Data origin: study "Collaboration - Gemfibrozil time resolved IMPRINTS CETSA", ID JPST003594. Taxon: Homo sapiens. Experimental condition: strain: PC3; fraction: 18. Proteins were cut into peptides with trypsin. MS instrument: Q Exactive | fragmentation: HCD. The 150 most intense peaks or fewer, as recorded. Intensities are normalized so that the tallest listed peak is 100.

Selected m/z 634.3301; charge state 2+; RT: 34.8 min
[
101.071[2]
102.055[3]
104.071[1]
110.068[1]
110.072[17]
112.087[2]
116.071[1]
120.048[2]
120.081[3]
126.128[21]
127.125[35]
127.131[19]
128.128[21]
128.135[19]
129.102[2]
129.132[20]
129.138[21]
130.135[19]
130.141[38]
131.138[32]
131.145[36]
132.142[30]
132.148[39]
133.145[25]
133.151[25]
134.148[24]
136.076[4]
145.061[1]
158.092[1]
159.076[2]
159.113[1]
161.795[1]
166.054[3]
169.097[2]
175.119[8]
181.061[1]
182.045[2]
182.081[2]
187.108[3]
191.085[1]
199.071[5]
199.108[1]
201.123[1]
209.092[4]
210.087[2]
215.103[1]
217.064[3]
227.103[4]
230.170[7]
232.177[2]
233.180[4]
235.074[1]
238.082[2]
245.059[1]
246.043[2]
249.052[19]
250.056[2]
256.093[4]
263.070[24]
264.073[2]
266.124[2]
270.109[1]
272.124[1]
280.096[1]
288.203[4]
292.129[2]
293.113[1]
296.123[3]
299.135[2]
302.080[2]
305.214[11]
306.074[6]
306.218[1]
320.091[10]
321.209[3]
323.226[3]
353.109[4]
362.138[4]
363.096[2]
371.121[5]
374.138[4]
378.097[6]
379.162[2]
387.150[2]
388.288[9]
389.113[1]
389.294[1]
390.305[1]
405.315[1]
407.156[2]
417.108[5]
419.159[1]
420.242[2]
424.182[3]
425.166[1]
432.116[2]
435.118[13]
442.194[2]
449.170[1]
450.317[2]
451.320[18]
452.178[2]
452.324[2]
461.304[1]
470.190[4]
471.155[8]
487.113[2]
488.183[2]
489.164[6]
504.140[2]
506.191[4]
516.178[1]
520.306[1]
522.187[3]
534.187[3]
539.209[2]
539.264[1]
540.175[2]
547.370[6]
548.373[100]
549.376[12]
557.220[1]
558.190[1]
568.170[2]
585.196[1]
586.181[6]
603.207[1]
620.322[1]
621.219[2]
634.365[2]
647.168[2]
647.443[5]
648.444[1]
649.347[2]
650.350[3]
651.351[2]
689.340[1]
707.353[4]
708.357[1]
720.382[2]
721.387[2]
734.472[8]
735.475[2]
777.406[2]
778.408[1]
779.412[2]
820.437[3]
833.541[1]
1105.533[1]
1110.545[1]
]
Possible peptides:
- GDM[Oxidation]DVSVPK[TMTpro]: confident, 99%
Modifications: oxidation on M3 and a TMTpro tag on K9 | Formula: C47[13C]7H91N11[15N]2O19S | Explained intensity: 68% | Backbone bonds with an ion: 6 of 8 | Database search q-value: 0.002 | Taxon: Homo sapiens | Precursor neutral mass: 1266.646 Da | Residues the ladder does not order: G1-M3
Fragment annotation: {"126.128": "reporter ion", "127.125": "reporter ion", "127.131": "reporter ion", "128.128": "reporter ion", "128.135": "reporter ion", "129.132": "reporter ion", "129.138": "reporter ion", "130.135": "reporter ion", "130.141": "reporter ion", "131.138": "reporter ion", "131.145": "reporter ion", "132.142": "reporter ion", "132.148": "reporter ion", "133.145": "reporter ion", "133.151": "reporter ion", "134.148": "reporter ion", "145.061": "a2", "256.093": "b3-CH4SO", "302.080": "b3-H2O", "305.214": "intact tag", "306.218": "intact tag isotope", "320.091": "b3", "362.138": "internal M[Oxidation]DV", "371.121": "b4-CH4SO", "378.097": "internal DM[Oxidation]D", "417.108": "b4-H2O", "435.118": "b4", "449.170": "internal M[Oxidation]DVS", "451.320": "y1", "452.324": "y1 isotope", "470.190": "b5-CH4SO", "506.191": "a5", "516.178": "b5-H2O", "534.187": "b5", "548.373": "y2", "549.376": "y2 isotope", "557.220": "b6-CH4SO", "603.207": "b6-H2O", "621.219": "b6", "647.443": "y3", "648.444": "y3 isotope", "734.472": "y4", "735.475": "y4 isotope", "833.541": "y5"}